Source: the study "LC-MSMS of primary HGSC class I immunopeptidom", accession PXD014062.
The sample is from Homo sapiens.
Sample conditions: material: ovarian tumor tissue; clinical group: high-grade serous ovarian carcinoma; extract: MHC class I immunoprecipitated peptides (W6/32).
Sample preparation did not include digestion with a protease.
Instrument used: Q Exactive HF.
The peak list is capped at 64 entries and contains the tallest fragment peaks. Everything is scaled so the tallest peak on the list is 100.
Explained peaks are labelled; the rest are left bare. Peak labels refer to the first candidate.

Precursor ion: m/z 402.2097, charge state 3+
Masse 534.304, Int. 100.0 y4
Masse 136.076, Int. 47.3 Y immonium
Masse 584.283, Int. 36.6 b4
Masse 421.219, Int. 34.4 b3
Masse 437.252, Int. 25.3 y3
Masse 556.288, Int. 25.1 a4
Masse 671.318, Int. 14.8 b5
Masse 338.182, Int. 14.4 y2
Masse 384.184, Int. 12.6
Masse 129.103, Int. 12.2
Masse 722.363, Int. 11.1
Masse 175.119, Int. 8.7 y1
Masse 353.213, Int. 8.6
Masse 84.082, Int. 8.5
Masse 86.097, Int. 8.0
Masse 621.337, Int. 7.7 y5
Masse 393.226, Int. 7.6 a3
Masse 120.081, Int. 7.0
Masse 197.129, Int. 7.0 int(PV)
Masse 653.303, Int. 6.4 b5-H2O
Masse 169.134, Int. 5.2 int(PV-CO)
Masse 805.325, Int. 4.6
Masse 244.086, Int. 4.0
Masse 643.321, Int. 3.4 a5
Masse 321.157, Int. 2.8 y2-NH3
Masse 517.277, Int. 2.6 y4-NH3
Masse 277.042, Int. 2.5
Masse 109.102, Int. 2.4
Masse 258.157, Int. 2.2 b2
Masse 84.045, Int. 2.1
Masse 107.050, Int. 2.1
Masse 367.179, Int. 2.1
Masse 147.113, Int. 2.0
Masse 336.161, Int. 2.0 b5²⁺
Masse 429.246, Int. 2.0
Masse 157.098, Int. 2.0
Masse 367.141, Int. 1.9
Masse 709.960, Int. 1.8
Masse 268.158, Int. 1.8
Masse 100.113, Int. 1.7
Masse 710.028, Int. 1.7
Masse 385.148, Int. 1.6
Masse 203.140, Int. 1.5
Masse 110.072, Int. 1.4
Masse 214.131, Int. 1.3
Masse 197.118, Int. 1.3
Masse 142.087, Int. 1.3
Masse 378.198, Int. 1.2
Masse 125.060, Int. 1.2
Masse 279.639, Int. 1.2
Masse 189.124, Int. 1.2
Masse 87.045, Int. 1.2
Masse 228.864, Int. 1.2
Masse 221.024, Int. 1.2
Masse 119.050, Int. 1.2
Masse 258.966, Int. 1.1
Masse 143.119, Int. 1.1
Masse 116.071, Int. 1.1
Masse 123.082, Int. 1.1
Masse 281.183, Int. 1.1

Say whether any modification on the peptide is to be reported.
The answer is no.

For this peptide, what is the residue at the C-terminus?
Arginine (R)

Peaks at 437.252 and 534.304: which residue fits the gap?
The spacing of 97.052 matches proline (P), whose residue mass is 97.053.

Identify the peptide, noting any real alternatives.
RTYYSPVYR - almost certain

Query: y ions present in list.
y1, y2, y3, y4 and y5.

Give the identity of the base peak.
m/z 534.304, ion y4, the last 4 residues (PVYR), charge 1+.

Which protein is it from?
Plakophilin-4 (PKP4, Q99569), residues 418 to 426.